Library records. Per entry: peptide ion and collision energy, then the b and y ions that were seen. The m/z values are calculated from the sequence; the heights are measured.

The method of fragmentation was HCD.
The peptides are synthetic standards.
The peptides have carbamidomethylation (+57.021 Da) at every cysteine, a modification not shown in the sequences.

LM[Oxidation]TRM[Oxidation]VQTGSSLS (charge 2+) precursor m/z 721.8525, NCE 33
1. 106.05=514 [y1]
2. 219.13=4946 [y2]
3. 261.13=2720 [b2]
4. 306.17=994 [y3]
5. 362.17=435 [b3]
6. 382.69=1104 [b6++]
7. 393.20=433 [y4]
8. 446.72=8101 [b7++]
9. 450.22=291 [y5]
10. 497.25=6904 [b8++]
11. 518.28=1183 [b4]
12. 525.76=6294 [b9++]
13. 551.27=3687 [y6]
14. 569.27=2388 [b10++]
15. 612.79=909 [b11++]
16. 764.38=6226 [b6]
17. 892.44=10000 [b7]
18. 993.49=2942 [b8]
19. 1050.51=2715 [b9]
20. 1137.54=1931 [b10]
21. 1182.58=822 [y11]
22. 1224.57=3489 [b11]

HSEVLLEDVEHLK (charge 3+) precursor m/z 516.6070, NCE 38
1. 147.11=3564 [y1]
2. 225.10=3538 [b2]
3. 260.20=1858 [y2]
4. 313.19=806 [y5++]
5. 354.14=3401 [b3]
6. 397.26=2754 [y3]
7. 453.21=10000 [b4]
8. 526.30=2869 [y4]
9. 566.29=9419 [b5]
10. 625.37=2715 [y5]
11. 679.38=1782 [b6]
12. 740.39=4075 [y6]
13. 869.44=4087 [y7]
14. 982.52=1241 [y8]

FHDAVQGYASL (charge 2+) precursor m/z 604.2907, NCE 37
1. 110.07=1469 [imm(H)]
2. 132.10=5591 [y1]
3. 219.13=10000 [y2]
4. 285.13=5410 [b2]
5. 285.64=124 [b5++]
6. 290.17=535 [y3]
7. 349.67=517 [b6++]
8. 378.18=883 [b7++]
9. 400.16=5347 [b3]
10. 459.71=96 [b8++]
11. 471.20=6108 [b4]
12. 570.27=4932 [b5]
13. 698.33=1937 [b6]
14. 755.35=5684 [b7]
15. 918.41=1689 [b8]
16. 989.45=492 [b9]
17. 1076.48=94 [b10]

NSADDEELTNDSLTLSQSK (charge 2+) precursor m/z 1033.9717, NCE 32
1. 147.11=712 [y1]
2. 202.08=4978 [b2]
3. 234.14=3669 [y2]
4. 273.12=2030 [b3]
5. 362.20=1265 [y3]
6. 388.15=1401 [b4]
7. 449.24=10000 [y4]
8. 503.17=1185 [b5]
9. 562.32=4387 [y5]
10. 632.22=1036 [b6]
11. 663.37=6177 [y6]
12. 761.26=1343 [b7]
13. 776.45=1460 [y7]
14. 863.48=3511 [y8]
15. 874.34=588 [b8]
16. 975.39=340 [b9]
17. 978.51=2759 [y9]
18. 1092.55=4553 [y10]
19. 1193.60=8540 [y11]
20. 1306.68=4146 [y12]
21. 1435.73=2378 [y13]
22. 1564.77=720 [y14]
23. 1679.80=538 [y15]
24. 1794.82=556 [y16]

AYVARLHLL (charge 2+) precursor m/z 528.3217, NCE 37
1. 132.10=571 [y1]
2. 235.11=5513 [b2]
3. 245.19=1764 [y2]
4. 281.16=140 [b5++]
5. 334.18=975 [b3]
6. 361.74=73 [y6++]
7. 382.24=1179 [y3]
8. 405.21=189 [b4]
9. 406.23=2175 [b7++]
10. 411.27=351 [y7++]
11. 462.77=201 [b8++]
12. 492.80=472 [y8++]
13. 495.33=362 [y4]
14. 561.31=4666 [b5]
15. 651.43=931 [y5]
16. 674.40=4209 [b6]
17. 722.47=6763 [y6]
18. 811.46=7549 [b7]
19. 821.54=10000 [y7]
20. 924.54=179 [b8]
21. 984.60=1248 [y8]

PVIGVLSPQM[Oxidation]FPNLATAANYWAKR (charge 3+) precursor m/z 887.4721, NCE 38
1. 175.12=6484 [y1]
2. 197.13=10000 [b2]
3. 303.21=991 [y2]
4. 310.21=3010 [b3]
5. 367.23=5259 [b4]
6. 374.25=1300 [y3]
7. 466.30=4177 [b5]
8. 560.33=1532 [y4]
9. 579.39=2080 [b6]
10. 666.42=2106 [b7]
11. 723.39=1857 [y5]
12. 738.39=823 [y13++]
13. 837.44=1953 [y6]
14. 891.53=2263 [b9]
15. 908.47=3628 [y7]
16. 979.51=4678 [y8]
17. 1080.56=6831 [y9]
18. 1151.60=5835 [y10]
19. 1185.63=973 [b11]
20. 1264.68=1863 [y11]
21. 1378.72=1367 [y12]
22. 1475.78=8442 [y13]
23. 1622.84=1924 [y14]

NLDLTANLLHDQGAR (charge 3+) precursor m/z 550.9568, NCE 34
1. 175.12=884 [y1]
2. 228.13=4753 [b2]
3. 246.16=142 [y2]
4. 303.18=701 [y3]
5. 342.16=1786 [y6++]
6. 343.16=2117 [b3]
7. 398.71=787 [y7++]
8. 431.24=4580 [y4]
9. 455.25=696 [y8++]
10. 456.25=195 [b4]
11. 512.27=1897 [y9++]
12. 546.26=3809 [y5]
13. 547.79=3225 [y10++]
14. 598.31=4722 [y11++]
15. 628.33=900 [b6]
16. 654.85=2229 [y12++]
17. 683.32=10000 [y6]
18. 703.36=795 [b13++]
19. 712.37=3914 [y13++]
20. 768.91=273 [y14++]
21. 796.41=6650 [y7]
22. 909.49=2241 [y8]
23. 1023.53=2598 [y9]
24. 1094.57=2125 [y10]
25. 1195.62=786 [y11]

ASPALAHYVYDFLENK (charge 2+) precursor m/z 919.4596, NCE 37
1. 147.11=3110 [y1]
2. 159.08=940 [b2]
3. 256.13=3748 [b3]
4. 261.16=10000 [y2]
5. 327.17=5054 [b4]
6. 390.20=3108 [y3]
7. 440.25=2815 [b5]
8. 503.28=1932 [y4]
9. 511.29=1851 [b6]
10. 648.35=3013 [b7]
11. 650.35=2769 [y5]
12. 664.32=646 [y10++]
13. 765.38=1191 [y6]
14. 811.41=4160 [b8]
15. 840.43=423 [y14++]
16. 910.48=2705 [b9]
17. 928.44=1923 [y7]
18. 1027.51=1624 [y8]
19. 1073.54=713 [b10]
20. 1188.57=3020 [b11]
21. 1190.57=1790 [y9]
22. 1327.63=1234 [y10]
23. 1335.64=1239 [b12]
24. 1398.67=789 [y11]
25. 1448.72=241 [b13]
26. 1577.76=196 [b14]
27. 1582.79=212 [y13]

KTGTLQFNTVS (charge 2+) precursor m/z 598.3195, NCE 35
1. 106.05=2388 [y1]
2. 205.12=5083 [y2]
3. 230.15=1705 [b2]
4. 251.16=411 [b5++]
5. 287.17=625 [b3]
6. 306.17=359 [y3]
7. 315.18=1295 [b6++]
8. 388.22=2011 [b4]
9. 388.72=425 [b7++]
10. 420.21=120 [y4]
11. 445.74=656 [b8++]
12. 496.26=7498 [b9++]
13. 501.30=4315 [b5]
14. 629.36=10000 [b6]
15. 776.43=6459 [b7]
16. 890.47=5386 [b8]
17. 991.52=8175 [b9]
18. 1090.59=251 [b10]

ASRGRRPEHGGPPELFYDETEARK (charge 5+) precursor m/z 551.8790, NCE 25
1. 147.11=237 [y1]
2. 159.08=112 [b2]
3. 187.63=160 [y3++]
4. 252.15=84 [y4++]
5. 261.16=82 [b7+++]
6. 302.67=851 [y5++]
7. 303.21=87 [y2]
8. 304.17=76 [b8+++]
9. 367.20=948 [y6++]
10. 368.86=112 [b10+++]
11. 372.20=98 [b4]
12. 374.25=679 [y3]
13. 387.87=903 [b11+++]
14. 420.22=1871 [b12+++]
15. 424.71=820 [y7++]
16. 452.57=189 [b13+++]
17. 455.75=125 [b8++]
18. 495.59=6099 [b14+++]
19. 499.91=76 [y12+++]
20. 503.29=1137 [y4]
21. 506.24=1890 [y8++]
22. 524.28=745 [b9++]
23. 532.26=852 [y13+++]
24. 533.28=10000 [b15+++]
25. 579.77=1294 [y9++]
26. 581.30=965 [b11++]
27. 582.30=5889 [b16+++]
28. 604.34=1780 [y5]
29. 615.96=108 [y16+++]
30. 629.83=93 [b12++]
31. 636.32=778 [y10++]
32. 636.66=723 [b17+++]
33. 675.00=2900 [b18+++]
34. 700.84=264 [y11++]
35. 718.02=1130 [b19+++]
36. 733.38=970 [y6]
37. 742.88=877 [b14++]
38. 749.36=1372 [y12++]
39. 794.71=127 [b21+++]
40. 797.89=104 [y13++]
41. 799.42=627 [b15++]
42. 848.41=1603 [y7]
43. 872.95=258 [b16++]
44. 1011.47=781 [y8]
45. 1158.54=157 [y9]

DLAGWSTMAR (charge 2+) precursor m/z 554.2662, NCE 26
1. 175.12=553 [y1]
2. 229.12=7783 [b2]
3. 246.16=205 [y2]
4. 300.16=2517 [b3]
5. 357.18=1324 [b4]
6. 376.18=767 [y6++]
7. 377.20=660 [y3]
8. 440.21=669 [y8++]
9. 478.24=1488 [y4]
10. 543.26=787 [b5]
11. 565.28=7632 [y5]
12. 630.29=160 [b6]
13. 751.36=3467 [y6]
14. 808.38=10000 [y7]
15. 879.41=9854 [y8]

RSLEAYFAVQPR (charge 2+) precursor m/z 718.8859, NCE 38
1. 175.12=5303 [y1]
2. 244.14=1111 [b2]
3. 272.17=8423 [y2]
4. 357.22=722 [b3]
5. 360.69=917 [b6++]
6. 400.23=1921 [y3]
7. 434.22=1736 [b7++]
8. 469.74=963 [b8++]
9. 486.27=4106 [b4]
10. 499.30=1753 [y4]
11. 557.30=2632 [b5]
12. 570.34=3125 [y5]
13. 717.40=4661 [y6]
14. 720.37=7334 [b6]
15. 867.44=5752 [b7]
16. 880.47=4165 [y7]
17. 938.47=10000 [b8]
18. 951.50=7939 [y8]
19. 1037.54=6265 [b9]
20. 1080.55=3967 [y9]
21. 1165.60=5205 [b10]
22. 1193.63=4827 [y10]
23. 1262.65=1057 [b11]
24. 1280.66=6597 [y11]

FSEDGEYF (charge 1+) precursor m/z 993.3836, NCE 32
1. 166.09=3142 [y1]
2. 235.11=8281 [b2]
3. 329.15=10000 [y2]
4. 364.15=2142 [b3]
5. 479.18=5254 [b4]
6. 536.20=3057 [b5]
7. 665.24=2140 [b6]